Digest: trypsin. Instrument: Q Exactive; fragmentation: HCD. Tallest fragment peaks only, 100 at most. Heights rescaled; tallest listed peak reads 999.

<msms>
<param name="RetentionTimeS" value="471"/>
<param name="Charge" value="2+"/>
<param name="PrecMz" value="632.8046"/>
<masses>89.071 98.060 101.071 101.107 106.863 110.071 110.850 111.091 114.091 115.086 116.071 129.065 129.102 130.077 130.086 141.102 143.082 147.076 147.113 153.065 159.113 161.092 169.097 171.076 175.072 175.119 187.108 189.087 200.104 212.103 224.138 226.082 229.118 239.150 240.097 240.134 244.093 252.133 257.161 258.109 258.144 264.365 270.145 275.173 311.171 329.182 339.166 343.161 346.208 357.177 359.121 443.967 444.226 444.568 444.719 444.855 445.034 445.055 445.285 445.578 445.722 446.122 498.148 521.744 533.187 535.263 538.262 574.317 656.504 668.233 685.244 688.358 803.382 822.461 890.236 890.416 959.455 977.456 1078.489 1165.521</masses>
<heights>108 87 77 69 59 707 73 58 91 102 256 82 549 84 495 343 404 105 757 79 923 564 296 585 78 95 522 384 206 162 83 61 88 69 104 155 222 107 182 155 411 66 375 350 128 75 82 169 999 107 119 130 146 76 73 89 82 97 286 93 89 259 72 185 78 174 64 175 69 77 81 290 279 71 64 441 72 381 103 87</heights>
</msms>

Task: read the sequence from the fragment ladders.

At charge 2+, a precursor m/z of 632.8046 gives a neutral mass of 1263.595 Da.

y series, C-terminal end first, starting from the mass of water plus a proton (19.018):
y1 147.113: +128.095 = K
y2 275.173: +128.060 = Q
y3 346.208: +71.035 = A
y4 445.285: +99.077 = V
y5 574.317: +129.032 = E
y6 688.358: +114.041 = N
y7 803.382: +115.024 = D
y8 890.416: +87.034 = S
y9 977.456: +87.040 = S
y10 1078.489: +101.033 = T
y11 1165.521: +87.032 = S
Subtracting the last y ion from MH+: 99.08 = V

Sequence matched: VSTSSDNEVAQK (theoretical mass 1263.594 Da).

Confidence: secure, 99%
Annotation: 101.071: imm(Q); 101.107: imm(K); 129.102: y1-H2O; 130.086: y1-NH3; 147.076: int(SS-CO); 147.113: y1; 159.113: a2; 161.092: int(ST-CO); 169.097: b2-H2O; 171.076: int(ST-H2O); 175.072: int(SS); 187.108: b2; 189.087: int(ST); 200.104: int(AQ); 226.082: int(NE-H2O); 229.118: int(EV); 244.093: int(NE); 257.161: y2-H2O; 258.144: y2-NH3; 270.145: b3-H2O; 275.173: y2; 329.182: y3-NH3; 343.161: int(NEV); 346.208: y3; 357.177: b4-H2O; 359.121: int(DNE); 445.285: y4; 445.722: y8(2+); 574.317: y5; 688.358: y6; 803.382: y7; 890.416: y8; 959.455: y9-H2O; 977.456: y9; 1078.489: y10; 1165.521: y11